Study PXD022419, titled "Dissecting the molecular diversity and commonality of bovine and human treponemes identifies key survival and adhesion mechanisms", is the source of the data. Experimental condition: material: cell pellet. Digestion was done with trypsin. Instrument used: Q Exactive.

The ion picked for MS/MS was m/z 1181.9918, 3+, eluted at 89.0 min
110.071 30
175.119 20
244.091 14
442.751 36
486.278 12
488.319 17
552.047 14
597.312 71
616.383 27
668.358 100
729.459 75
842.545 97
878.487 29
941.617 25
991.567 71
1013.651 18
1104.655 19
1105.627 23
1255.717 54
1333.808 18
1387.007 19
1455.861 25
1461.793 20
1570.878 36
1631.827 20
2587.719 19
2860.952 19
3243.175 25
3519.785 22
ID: AFLHQAPLILLDEPTSNLDSLNEAVILQSLLR
Confidence in the match: 0.90
Monoisotopic mass: 3542.9348 Da | Share of listed intensity explained: 75% | Bond coverage: 15 of 31
Explained peaks:
y1: 175.12
y4: 488.32
y5: 616.38
y6: 729.46
y7: 842.55
y8: 941.62
y11: 1255.72
y13: 1455.86
y14: 1570.88
b5: 597.31
b6: 668.36
b8: 878.49
b9: 991.57
b10: 1104.66
b13: 1461.79
int. NE: 244.09
immonium H: 110.07